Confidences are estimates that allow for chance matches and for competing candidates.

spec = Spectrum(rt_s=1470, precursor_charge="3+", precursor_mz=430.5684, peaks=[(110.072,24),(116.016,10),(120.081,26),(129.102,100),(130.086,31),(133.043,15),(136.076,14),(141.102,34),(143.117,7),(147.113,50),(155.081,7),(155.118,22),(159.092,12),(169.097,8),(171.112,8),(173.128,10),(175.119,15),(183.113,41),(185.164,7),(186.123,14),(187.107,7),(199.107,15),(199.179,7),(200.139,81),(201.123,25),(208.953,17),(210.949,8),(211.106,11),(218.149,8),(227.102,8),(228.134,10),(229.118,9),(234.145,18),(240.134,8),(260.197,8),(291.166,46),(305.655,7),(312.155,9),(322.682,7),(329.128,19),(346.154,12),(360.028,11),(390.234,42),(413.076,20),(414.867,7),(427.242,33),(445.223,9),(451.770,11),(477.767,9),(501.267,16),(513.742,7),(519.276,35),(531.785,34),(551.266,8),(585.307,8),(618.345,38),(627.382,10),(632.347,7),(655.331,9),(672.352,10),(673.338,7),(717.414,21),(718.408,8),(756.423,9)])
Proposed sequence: NIC[Carbamidomethyl]K[Carbamidomethyl]VVEVGSK (90%)
Share of listed intensity explained: 54%
Bond coverage: 9 of 10
Species: Homo sapiens
Precursor neutral mass: 1288.683 Da
Peak annotations: 129.102 (y1-H2O), 130.086 (y1-NH3), 133.043 (imm. C(cam)), 147.113 (y1), 187.107 (y4-NH3++), 200.139 (a2), 201.123 (int(VE-CO)), 211.106 (b2-NH3), 228.134 (b2), 229.118 (int(VE)), 234.145 (y2), 291.166 (y3), 346.154 (int(C[Carbamidomethyl]K[Carbamidomethyl])), 390.234 (y4), 445.223 (int(C[Carbamidomethyl]K[Carbamidomethyl]V)), 451.770 (y8++), 501.267 (y5-H2O), 519.276 (y5), 531.785 (y9++), 618.345 (y6), 672.352 (b5), 717.414 (y7)

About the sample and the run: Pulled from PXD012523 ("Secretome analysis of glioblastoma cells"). Species sampled: Homo sapiens. Conditions of this sample: strain: LN308 glioblastoma cell line; material: conditioned medium (secretome); medium: serum-free DMEM; extract: ethanol-precipitated proteins, tryptic digest. The digest was prepared with trypsin. Instrument = Q Exactive; fragmentation = HCD.